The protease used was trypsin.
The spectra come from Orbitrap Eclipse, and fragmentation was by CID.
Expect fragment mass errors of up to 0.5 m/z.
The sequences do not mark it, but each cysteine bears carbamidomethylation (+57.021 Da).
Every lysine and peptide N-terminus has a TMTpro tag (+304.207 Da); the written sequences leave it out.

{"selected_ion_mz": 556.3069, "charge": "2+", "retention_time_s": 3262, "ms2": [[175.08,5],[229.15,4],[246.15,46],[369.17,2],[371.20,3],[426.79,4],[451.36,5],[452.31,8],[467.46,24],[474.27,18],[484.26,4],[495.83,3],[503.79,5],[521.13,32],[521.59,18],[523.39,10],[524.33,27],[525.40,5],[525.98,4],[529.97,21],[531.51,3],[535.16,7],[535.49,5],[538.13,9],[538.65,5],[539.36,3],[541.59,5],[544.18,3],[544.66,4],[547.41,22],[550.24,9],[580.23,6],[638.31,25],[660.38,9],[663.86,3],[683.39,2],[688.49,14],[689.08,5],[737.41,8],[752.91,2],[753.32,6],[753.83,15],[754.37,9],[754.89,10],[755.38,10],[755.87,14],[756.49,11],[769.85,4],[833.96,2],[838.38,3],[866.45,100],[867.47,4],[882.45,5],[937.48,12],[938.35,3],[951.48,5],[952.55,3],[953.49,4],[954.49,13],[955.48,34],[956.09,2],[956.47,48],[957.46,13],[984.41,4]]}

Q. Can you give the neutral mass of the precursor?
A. Take the m/z, subtract 1.00728, multiply what remains by 2, and you get 1110.599 Da.

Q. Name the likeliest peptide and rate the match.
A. FGEVEAR [98%]

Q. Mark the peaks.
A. 175.08 y1, 246.15 y2, 474.27 y4, 660.38 y6, 452.31 b1, 638.31 b3, 737.41 b4, 866.45 b5, 937.48 b6, 229.15 y2-NH3, 547.41 prec-H2O^2, 867.47 b5 M+1, 938.35 b6 M+1

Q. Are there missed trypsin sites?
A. None present.

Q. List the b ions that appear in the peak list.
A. b1, b3, b4, b5 and b6.